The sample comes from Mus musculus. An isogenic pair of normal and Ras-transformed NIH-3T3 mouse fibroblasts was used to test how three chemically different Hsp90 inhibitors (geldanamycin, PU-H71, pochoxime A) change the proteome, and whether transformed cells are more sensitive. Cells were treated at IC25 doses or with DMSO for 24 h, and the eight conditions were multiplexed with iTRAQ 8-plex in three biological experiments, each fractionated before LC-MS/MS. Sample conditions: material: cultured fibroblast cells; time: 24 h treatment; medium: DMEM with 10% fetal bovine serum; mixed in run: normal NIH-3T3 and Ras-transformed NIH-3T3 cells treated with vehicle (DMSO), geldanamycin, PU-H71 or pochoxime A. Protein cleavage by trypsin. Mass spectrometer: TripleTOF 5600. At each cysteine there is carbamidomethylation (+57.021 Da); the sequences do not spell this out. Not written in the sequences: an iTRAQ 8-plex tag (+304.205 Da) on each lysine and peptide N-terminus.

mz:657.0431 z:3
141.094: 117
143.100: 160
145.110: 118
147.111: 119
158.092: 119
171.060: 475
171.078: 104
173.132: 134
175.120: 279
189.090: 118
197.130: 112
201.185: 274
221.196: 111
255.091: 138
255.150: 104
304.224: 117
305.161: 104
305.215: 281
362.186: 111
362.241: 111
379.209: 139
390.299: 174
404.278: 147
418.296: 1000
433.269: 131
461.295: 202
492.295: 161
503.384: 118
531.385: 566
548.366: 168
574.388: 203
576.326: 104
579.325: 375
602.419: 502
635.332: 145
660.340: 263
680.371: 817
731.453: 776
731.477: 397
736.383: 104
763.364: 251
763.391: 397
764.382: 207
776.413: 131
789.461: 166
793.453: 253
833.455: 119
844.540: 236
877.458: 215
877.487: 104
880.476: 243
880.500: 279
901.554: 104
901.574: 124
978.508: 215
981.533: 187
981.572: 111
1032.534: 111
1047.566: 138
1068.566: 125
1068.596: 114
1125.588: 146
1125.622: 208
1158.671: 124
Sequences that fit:
- LIAELGSTSITSLGFR	99%
Modified residues: only the fixed ones
Theoretical neutral mass: 1968.1198 Da
Mass error: -6.3 ppm
Bonds covered: 14 of 15
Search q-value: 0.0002
From protein: Protein FAM3C (Fam3c, Q91VU0)
Protein positions: 164-179
Fragment ions: 175.12 is y_1 +R, 379.21 is y_3 +GF, 492.30 is y_4 +L, 579.33 is y_5 +S, 680.37 is y_6 +T, 793.45 is y_7 +I, 880.50 is y_8 +S, 981.53 is y_9 +T, 1068.57 is y_10 +S, 1125.59 is y_11 +G, 776.41 is y_15++, 418.30 is b_1 +L, 531.39 is b_2 +I, 602.42 is b_3 +A, 731.45 is b_4 +E, 844.54 is b_5 +L, 901.57 is b_6 +G, 158.09 is y_1-NH3, 305.16 is y_2-NH3, 362.19 is y_3-NH3, 1158.67 is b_9-H2O, 390.30 is a_1, 503.38 is a_2